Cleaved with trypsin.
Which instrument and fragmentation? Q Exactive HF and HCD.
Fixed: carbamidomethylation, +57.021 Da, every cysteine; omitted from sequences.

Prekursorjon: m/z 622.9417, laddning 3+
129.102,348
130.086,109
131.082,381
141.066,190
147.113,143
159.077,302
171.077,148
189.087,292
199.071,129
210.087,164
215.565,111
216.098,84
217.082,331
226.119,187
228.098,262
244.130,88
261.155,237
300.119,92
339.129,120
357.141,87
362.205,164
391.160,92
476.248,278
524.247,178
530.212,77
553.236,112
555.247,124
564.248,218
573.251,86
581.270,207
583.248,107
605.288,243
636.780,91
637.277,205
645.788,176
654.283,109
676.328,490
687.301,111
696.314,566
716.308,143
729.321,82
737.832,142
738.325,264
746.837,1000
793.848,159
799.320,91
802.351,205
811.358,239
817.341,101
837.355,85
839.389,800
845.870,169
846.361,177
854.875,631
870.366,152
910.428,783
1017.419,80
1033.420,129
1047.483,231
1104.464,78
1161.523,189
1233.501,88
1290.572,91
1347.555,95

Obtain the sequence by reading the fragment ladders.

The precursor at m/z 622.9417 with charge 3+ has a neutral mass of 1865.803 Da.

Reading from the C-terminal end, the y series starts at water plus a proton (19.018):
y1 147.113: +128.095 = K
y2 261.155: +114.042 = N
y3 362.205: +101.050 = T
y4 476.248: +114.043 = N
y5 605.288: +129.040 = E
y6 676.328: +71.040 = A
y7 839.389: +163.061 = Y
y8 910.428: +71.039 = A
y9 1047.483: +137.055 = H
y10 1161.523: +114.040 = N
y11 1290.572: +129.049 = E
End of the y ladder to MH+: 576.24 = a gap, left open

Sequence with mass gaps: {576.24}ENHAYAENTNK.

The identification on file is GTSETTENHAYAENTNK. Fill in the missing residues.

576.24 Da is GTSETT, whose residues add up to 576.239.
The whole peptide comes to 1865.803 Da, against 1865.803 measured.

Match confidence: 99%
Assignments: {"147.113": "y1 +K", "261.155": "y2 +N", "131.082": "y2(2+)", "362.205": "y3 +T", "476.248": "y4 +N", "605.288": "y5 +E", "676.328": "y6 +A", "839.389": "y7 +Y", "910.428": "y8 +A", "1047.483": "y9 +H", "524.247": "y9(2+)", "1161.523": "y10 +N", "581.270": "y10(2+)", "1290.572": "y11 +E", "645.788": "y11(2+)", "696.314": "y12(2+) +T", "746.837": "y13(2+) +T", "811.358": "y14(2+) +E", "854.875": "y15(2+) +S", "159.077": "b2 +GT", "129.102": "y1-H2O", "130.086": "y1-NH3", "244.130": "y2-NH3", "636.780": "y11-H2O(2+)", "637.277": "y11-NH3(2+)", "687.301": "y12-H2O(2+)", "737.832": "y13-H2O(2+)", "738.325": "y13-NH3(2+)", "802.351": "y14-H2O(2+)", "845.870": "y15-H2O(2+)", "846.361": "y15-NH3(2+)", "141.066": "b2-H2O", "228.098": "b3-H2O", "357.141": "b4-H2O", "171.077": "int(TS-H2O)", "189.087": "int(TS)", "199.071": "int(SE-H2O)", "216.098": "int(NT)", "217.082": "int(SE)"}